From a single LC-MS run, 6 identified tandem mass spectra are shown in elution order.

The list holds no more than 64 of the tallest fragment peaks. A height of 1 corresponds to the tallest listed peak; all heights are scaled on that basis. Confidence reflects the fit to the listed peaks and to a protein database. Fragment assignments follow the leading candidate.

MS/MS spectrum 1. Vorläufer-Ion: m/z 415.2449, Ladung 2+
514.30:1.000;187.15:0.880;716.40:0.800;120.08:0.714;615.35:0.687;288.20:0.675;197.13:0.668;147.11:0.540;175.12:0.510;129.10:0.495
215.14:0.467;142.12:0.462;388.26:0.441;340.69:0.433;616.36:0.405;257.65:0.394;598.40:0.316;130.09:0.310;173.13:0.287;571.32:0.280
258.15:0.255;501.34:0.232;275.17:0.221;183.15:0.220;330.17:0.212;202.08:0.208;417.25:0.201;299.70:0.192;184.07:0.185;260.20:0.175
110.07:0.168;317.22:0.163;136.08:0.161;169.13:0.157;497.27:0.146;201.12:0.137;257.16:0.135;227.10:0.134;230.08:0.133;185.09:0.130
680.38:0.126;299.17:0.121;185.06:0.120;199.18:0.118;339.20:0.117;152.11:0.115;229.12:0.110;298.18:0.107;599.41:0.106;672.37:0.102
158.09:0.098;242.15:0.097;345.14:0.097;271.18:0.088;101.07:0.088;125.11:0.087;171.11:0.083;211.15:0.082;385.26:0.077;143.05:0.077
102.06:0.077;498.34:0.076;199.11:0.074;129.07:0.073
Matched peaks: 175.12 is y1 +R, 288.20 is y2 +L, 417.25 is y3 +E, 514.30 is y4 +P, 257.65 is y4^2+, 615.35 is y5 +T, 716.40 is y6 +T, 215.14 is b2 +IT, 158.09 is y1-NH3, 271.18 is y2-NH3, 497.27 is y4-NH3, 299.17 is y5-H2O^2+, 197.13 is b2-H2O, 298.18 is b3-H2O, 187.15 is a2, 171.11 is int(TP-CO), 199.11 is int(TP), 227.10 is int(PE), 102.06 is Imm-E
Best candidate: ITTPELR (confidence 0.99)
Mass error: +5.7 ppm | Bonds covered: 6 of 6
Another precursor seems to contribute: NDPIAGLK (2+), giving 147.11 is y1, 230.08 is b2, 260.20 is y2, 317.22 is y3, 388.26 is y4, 501.34 is y5, 598.40 is y6

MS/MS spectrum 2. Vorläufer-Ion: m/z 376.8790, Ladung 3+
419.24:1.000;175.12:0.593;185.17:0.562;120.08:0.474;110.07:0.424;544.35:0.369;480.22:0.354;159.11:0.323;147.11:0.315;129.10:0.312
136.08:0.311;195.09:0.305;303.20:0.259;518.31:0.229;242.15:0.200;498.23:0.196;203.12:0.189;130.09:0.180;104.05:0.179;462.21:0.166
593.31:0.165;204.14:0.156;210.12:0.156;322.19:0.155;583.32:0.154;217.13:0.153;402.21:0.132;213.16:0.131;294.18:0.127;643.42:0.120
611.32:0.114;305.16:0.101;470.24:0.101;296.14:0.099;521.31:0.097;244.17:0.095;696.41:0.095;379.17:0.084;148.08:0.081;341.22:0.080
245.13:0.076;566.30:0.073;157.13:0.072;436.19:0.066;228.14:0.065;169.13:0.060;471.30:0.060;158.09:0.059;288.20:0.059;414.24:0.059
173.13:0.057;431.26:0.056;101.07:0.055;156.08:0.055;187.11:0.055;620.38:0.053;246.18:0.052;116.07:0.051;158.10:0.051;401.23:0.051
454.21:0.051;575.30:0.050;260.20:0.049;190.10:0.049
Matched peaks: 175.12 is y1 +R, 322.19 is y2 +F, 419.24 is y3 +P, 210.12 is y3^2+, 518.31 is y4 +V, 195.09 is b2 +HG, 296.14 is b3 +T, 498.23 is b5 +TT, 611.32 is b6 +I, 158.09 is y1-NH3, 305.16 is y2-NH3, 401.23 is y3-H2O, 402.21 is y3-NH3, 379.17 is b4-H2O, 480.22 is b5-H2O, 593.31 is b6-H2O, 470.24 is a5, 583.32 is a6, 185.17 is int(IV-CO), 213.16 is int(IV), 217.13 is int(PF-CO), 245.13 is int(PF), 110.07 is Imm-H, 120.08 is Imm-F
Best candidate: HGTTTIVPFR (confidence 0.99)
Mass error: +5.7 ppm | Bonds covered: 7 of 9

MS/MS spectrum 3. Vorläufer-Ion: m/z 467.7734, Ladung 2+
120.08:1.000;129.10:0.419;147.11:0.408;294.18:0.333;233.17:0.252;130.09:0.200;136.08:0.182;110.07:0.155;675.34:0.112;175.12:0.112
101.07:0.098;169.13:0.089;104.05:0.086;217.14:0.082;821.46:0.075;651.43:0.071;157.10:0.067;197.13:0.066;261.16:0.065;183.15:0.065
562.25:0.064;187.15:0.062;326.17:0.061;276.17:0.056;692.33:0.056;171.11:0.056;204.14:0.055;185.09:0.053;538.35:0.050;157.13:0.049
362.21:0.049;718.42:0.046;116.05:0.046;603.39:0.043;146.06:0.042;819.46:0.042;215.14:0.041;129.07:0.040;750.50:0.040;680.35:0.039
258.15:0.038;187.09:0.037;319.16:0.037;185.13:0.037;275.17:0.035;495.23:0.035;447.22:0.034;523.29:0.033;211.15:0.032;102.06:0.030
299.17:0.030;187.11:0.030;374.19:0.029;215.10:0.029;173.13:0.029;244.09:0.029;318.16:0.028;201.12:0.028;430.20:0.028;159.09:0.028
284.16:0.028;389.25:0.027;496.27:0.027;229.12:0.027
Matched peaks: 147.11 is y1 +K, 275.17 is y2 +Q, 523.29 is y4 +TF, 821.46 is y7 +GQL, 171.11 is b2 +IG, 299.17 is b3 +Q, 129.10 is y1-H2O, 130.09 is y1-NH3, 258.15 is y2-NH3, 101.07 is Imm-Q, 120.08 is Imm-F
Best candidate: IGQLTFQK (confidence 0.99)
Mass error: +4.1 ppm | Bonds covered: 6 of 7

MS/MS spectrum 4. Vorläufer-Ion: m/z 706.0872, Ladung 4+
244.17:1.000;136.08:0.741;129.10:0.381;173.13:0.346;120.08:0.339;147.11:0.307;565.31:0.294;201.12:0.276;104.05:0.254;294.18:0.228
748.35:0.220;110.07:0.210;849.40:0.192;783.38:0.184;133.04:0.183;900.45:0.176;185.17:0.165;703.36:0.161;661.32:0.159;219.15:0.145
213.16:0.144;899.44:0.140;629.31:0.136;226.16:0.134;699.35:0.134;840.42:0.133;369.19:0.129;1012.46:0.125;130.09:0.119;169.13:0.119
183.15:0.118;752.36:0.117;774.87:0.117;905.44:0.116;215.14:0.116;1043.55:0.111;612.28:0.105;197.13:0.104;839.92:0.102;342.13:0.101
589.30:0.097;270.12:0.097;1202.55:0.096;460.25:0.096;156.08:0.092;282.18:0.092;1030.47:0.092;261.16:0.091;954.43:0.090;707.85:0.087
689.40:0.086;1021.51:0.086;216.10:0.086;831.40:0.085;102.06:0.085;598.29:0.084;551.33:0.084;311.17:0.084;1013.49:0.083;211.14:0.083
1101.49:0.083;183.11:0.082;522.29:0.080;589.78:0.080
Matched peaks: 147.11 is y1 +K, 244.17 is y2 +P, 661.32 is y7, 748.35 is y8 +S, 849.40 is y9 +T, 1012.46 is y10 +Y, 216.10 is b2 +QS, 629.31 is b5 +LHY, 598.29 is b10^2+, 703.36 is b12^2+ +PI, 783.38 is b13^2+ +C[+57.0215], 839.92 is b14^2+ +I, 905.44 is b15^2+ +M, 129.10 is y1-H2O, 130.09 is y1-NH3, 226.16 is y2-H2O, 311.17 is b3-H2O, 612.28 is b5-NH3, 589.30 is b10-H2O^2+, 589.78 is b10-NH3^2+, 774.87 is b13-NH3^2+, 831.40 is b14-NH3^2+, 173.13 is int(SL-CO), 183.11 is int(SL-H2O), 183.15 is int(PI-CO), 201.12 is int(SL), 211.14 is int(PI), 342.13 is int(PED), 102.06 is Imm-E, 104.05 is Imm-M, 110.07 is Imm-H, 133.04 is Imm-C(cam), 136.08 is Imm-Y, 840.42 is b14^2+ isotope
Best candidate: QSLHYPKPEDPIC[+57.0215]IMYTSGSTGDPK (confidence 0.99)
Mass error: +3.5 ppm | Bonds covered: 12 of 24

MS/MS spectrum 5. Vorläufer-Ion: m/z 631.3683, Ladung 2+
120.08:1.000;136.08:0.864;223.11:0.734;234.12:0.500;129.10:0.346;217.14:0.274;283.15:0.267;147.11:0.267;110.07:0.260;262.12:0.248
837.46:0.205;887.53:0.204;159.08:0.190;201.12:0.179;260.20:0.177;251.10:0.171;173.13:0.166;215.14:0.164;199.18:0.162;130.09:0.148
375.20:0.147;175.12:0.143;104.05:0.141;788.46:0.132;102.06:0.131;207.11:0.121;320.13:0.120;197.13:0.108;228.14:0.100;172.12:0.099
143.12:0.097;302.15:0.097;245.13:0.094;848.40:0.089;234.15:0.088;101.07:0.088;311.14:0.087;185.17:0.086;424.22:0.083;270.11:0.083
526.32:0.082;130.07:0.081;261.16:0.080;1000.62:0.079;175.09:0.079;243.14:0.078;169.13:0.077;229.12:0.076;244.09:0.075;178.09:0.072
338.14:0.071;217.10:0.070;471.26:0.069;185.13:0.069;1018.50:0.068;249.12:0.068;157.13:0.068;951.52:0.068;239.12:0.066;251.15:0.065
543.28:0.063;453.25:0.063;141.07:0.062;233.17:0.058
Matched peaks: 147.11 is y1 +K, 788.46 is y7, 887.53 is y8 +V, 1000.62 is y9 +I, 262.12 is b2 +NF, 375.20 is b3 +I, 129.10 is y1-H2O, 130.09 is y1-NH3, 234.12 is a2, 102.06 is Imm-E, 120.08 is Imm-F
Best candidate: NFIVSLNEVVK (confidence 0.90)
Mass error: +11.3 ppm | Bonds covered: 4 of 10

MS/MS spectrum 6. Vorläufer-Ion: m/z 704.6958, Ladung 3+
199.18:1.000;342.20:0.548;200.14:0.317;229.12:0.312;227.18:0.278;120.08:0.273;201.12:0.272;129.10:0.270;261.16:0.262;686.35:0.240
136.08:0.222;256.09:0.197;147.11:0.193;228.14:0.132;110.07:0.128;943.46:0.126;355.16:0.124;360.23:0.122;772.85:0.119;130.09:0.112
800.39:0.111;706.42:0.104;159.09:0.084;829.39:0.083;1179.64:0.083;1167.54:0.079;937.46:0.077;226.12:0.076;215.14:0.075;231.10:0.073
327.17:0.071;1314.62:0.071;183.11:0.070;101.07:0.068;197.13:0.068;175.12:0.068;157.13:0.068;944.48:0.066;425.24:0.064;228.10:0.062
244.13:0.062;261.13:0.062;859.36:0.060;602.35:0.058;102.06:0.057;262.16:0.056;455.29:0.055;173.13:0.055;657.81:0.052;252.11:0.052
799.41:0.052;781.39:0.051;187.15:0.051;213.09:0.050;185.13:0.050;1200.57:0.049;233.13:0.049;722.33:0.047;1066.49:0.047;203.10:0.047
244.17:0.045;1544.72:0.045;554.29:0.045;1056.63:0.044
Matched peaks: 147.11 is y1 +K, 261.16 is y2 +N, 360.23 is y3 +V, 686.35 is y6 +PND, 800.39 is y7 +N, 937.46 is y8 +H, 1066.49 is y9 +E, 1167.54 is y10 +T, 1314.62 is y11 +F, 657.81 is y11^2+, 722.33 is y12^2+ +E, 1544.72 is y13 +T, 772.85 is y13^2+, 829.39 is y14^2+ +L, 943.46 is y16^2+ +DL, 227.18 is b2 +LI, 342.20 is b3 +D, 455.29 is b4 +L, 129.10 is y1-H2O, 130.09 is y1-NH3, 244.13 is y2-NH3, 229.12 is y4-H2O^2+, 199.18 is a2, 187.15 is int(LT-CO), 197.13 is int(LT-H2O), 203.10 is int(TE-CO), 213.09 is int(TE-H2O), 215.14 is int(LT), 231.10 is int(TE), 252.11 is int(HN), 102.06 is Imm-E, 110.07 is Imm-H, 120.08 is Imm-F
Best candidate: LIDLLTEFTEHNPNDVNK (confidence 0.99)
Mass error: +5.7 ppm | Bonds covered: 14 of 17

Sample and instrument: Biological source: Candida albicans. The sample: material: isolated mitochondria; extract: FASP trypsin digest. Cleavage enzyme: trypsin. Precursors were fragmented using HCD; instrument: LTQ Orbitrap Elite.